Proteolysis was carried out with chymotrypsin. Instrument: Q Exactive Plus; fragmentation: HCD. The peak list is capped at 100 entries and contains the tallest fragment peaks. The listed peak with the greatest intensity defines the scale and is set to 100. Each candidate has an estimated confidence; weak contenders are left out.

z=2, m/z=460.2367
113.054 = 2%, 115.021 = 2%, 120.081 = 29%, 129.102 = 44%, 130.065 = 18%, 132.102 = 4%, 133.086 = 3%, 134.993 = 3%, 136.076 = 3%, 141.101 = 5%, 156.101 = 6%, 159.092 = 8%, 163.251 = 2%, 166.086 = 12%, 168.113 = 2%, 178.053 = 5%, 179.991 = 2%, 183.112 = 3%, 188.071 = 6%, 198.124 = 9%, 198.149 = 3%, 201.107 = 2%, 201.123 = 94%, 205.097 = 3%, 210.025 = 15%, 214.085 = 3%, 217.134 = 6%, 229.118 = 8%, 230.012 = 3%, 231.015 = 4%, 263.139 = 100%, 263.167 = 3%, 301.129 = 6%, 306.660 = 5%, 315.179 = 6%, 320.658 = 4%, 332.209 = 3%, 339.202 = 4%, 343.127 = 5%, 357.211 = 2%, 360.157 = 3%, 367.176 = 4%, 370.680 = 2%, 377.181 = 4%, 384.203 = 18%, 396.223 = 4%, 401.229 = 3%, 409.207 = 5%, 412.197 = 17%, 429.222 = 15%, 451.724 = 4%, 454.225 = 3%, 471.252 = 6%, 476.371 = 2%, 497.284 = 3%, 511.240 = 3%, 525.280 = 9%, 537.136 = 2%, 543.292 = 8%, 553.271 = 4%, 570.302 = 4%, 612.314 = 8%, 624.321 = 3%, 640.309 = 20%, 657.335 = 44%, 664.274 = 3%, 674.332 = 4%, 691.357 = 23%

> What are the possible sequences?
{"DIKWNPF": "secure, 99%"}

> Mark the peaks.
F immonium 120.08 | W immonium 159.09 | y1 166.09 | a2 201.12 | b2 229.12 | y2 263.14 | int(WN) 301.13 | int(KW) 315.18 | b5-NH3++ 320.66 | b3-H2O 339.20 | b3 357.21 | y3-NH3 360.16 | y3 377.18 | int(KWN) 429.22 | precursor-NH3++ 451.72 | b4-H2O 525.28 | b4 543.29 | b5-NH3 640.31 | b5 657.34 | y5-NH3 674.33 | y5 691.36

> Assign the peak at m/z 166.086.
Assignment for m/z 166.086: y1, i.e. the last residue (F), charge 1+.

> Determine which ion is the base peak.
The peak at m/z 263.139 is assigned to y2, which represents the last 2 residues (PF), charge 1+.